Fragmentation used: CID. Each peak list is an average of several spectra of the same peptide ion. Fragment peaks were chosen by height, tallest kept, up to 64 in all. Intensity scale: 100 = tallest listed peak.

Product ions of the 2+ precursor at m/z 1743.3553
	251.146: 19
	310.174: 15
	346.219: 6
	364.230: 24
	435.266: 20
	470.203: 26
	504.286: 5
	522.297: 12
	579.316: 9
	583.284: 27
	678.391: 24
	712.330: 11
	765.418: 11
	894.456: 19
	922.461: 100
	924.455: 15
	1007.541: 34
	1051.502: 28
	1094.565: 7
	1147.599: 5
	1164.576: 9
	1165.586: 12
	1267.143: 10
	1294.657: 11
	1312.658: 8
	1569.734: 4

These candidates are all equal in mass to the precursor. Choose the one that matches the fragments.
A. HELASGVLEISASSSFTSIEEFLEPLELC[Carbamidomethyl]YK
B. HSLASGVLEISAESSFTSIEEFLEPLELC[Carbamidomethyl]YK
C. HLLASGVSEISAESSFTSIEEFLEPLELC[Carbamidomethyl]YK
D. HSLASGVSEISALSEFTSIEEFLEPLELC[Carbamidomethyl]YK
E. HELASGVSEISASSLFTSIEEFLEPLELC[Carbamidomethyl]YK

C, namely HLLASGVSEISAESSFTSIEEFLEPLELC[Carbamidomethyl]YK. Counting the matched b and y ions gives 9 for A, 14 for B, 19 for C, 8 for D and 8 for E.

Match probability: 99%
Fragment matches: 310.17 [y2], 470.20 [y3], 583.28 [y4], 712.33 [y5], 922.46 [y7], 1051.50 [y8], 1164.58 [y9], 1569.73 [y12], 251.15 [b2], 364.23 [b3], 435.27 [b4], 522.30 [b5], 579.32 [b6], 678.39 [b7], 765.42 [b8], 894.46 [b9], 1007.54 [b10], 1094.57 [b11], 1294.66 [b13], 346.22 [b3-H2O], 504.29 [b5-H2O], 1147.60 [b12-H2O], 1165.59 [y9 13C]